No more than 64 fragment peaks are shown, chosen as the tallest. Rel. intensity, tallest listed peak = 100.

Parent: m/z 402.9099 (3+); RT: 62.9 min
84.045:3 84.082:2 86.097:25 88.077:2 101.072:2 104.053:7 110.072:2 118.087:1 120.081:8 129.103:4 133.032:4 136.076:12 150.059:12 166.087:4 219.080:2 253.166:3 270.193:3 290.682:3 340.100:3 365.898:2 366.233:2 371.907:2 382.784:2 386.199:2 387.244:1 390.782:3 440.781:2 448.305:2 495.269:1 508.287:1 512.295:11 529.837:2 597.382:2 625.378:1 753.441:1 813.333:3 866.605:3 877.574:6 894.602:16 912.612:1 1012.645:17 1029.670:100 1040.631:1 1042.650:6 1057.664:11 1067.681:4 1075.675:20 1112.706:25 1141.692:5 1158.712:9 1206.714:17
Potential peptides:
1) LRLRLKNYM (firm, 99%)
Modified residues: none | Mass error: +1.0 ppm | Intensity explained: 58% | Backbone bonds with an ion: 4 of 8 | Protein match: Leucine--tRNA ligase, cytoplasmic (LARS1, Q9P2J5) | Position in protein: 909-917 | Taxon: Homo sapiens | Precursor neutral mass: 1205.708 Da | Residues the ladder does not order: L1-R2, L3-K6
Peak identities: {"y1 +M": 150.059, "b2 +LR": 270.193, "b6++": 390.782, "b7 +N": 894.602, "b8 +Y": 1057.664, "b2-NH3": 253.166, "b7-NH3": 877.574, "b8-NH3": 1040.631, "a7": 866.605, "a8": 1029.670, "p": 1206.714, "Imm-K-NH3": 84.082, "Imm-L/I": 86.097, "Imm-M": 104.053, "Imm-Y": 136.076}

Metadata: Organism(s): Homo sapiens. Conditions of this sample: material: lung tumor tissue; clinical group: non-small cell lung carcinoma; extract: MHC class I immunoprecipitation (W6/32), eluted peptides. No protease digestion was performed before the peptides were measured. Run on orbitrap.